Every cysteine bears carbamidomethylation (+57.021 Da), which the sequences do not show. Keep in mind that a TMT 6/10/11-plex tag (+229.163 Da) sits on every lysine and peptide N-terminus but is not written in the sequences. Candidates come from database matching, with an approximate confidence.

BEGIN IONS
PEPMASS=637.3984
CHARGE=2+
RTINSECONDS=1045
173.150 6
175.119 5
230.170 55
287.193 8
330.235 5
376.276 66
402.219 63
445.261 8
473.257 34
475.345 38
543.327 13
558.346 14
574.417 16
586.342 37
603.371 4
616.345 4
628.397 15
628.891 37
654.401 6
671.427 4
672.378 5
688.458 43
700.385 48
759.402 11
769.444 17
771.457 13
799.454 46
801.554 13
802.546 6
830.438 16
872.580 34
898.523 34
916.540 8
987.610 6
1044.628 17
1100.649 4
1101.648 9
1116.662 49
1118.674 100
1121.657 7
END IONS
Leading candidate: GDAINVVK
Probability correct: 99%
PTMs: only the fixed ones
Molecular formula: C51[13C]8H102N12[15N]2O16
Calculated monoisotopic mass: 1272.7807 Da
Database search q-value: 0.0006
Order taken from the database: none
Explained peaks:
230.170  tag ion
287.193  b1
376.276  y1
402.219  b2
445.261  a3
473.257  b3
475.345  y2
558.346  a4
574.417  y3
586.342  b4
628.397  precursor-H2O^2+
628.891  precursor-NH3^2+
671.427  y4-NH3
688.458  y4
700.385  b5
771.457  a6
799.454  b6
872.580  y6
898.523  b7
987.610  y7

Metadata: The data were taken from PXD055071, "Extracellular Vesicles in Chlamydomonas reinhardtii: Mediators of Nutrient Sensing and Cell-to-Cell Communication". This sample is of Chlamydomonas reinhardtii origin. The digesting enzyme was trypsin. Instrument: Orbitrap Fusion; fragmentation: HCD.